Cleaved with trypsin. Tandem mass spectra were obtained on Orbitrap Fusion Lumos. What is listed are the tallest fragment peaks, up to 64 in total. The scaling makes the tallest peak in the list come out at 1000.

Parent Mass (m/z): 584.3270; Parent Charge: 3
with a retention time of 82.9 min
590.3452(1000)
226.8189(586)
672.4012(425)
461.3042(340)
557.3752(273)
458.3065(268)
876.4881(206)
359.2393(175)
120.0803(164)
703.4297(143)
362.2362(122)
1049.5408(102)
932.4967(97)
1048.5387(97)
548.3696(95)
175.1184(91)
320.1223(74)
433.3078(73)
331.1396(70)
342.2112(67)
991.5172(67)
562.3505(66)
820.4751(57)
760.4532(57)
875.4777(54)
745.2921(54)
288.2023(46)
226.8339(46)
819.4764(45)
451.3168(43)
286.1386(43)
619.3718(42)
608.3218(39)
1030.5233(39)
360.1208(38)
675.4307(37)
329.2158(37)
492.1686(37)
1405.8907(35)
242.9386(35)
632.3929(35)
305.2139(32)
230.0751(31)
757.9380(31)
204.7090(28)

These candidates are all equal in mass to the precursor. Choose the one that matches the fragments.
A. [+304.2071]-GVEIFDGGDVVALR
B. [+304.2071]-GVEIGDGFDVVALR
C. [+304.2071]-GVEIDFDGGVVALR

B. Per candidate, the matched b and y ions number 11 for A, 17 for B and 10 for C.

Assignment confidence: 0.99
Marked peaks: 590.3452 b3, 672.4012 y6, 461.3042 b2, 557.3752 y5, 458.3065 y4, 876.4881 y8, 359.2393 y3, 120.0803 immonium F, 703.4297 b4, 362.2362 b1, 1049.5408 y10 isotope, 932.4967 b7, 1048.5387 y10, 175.1184 y1, 320.1223 internal DGF, 433.3078 a2, 342.2112 y3-NH3, 991.5172 y9, 562.3505 a3, 760.4532 b5, 875.4777 b6, 288.2023 y2, 819.4764 y7, 286.1386 internal IGD, 1030.5233 y10-H2O, 675.4307 a4, 305.2139 cleaved tag, 230.0751 internal GDG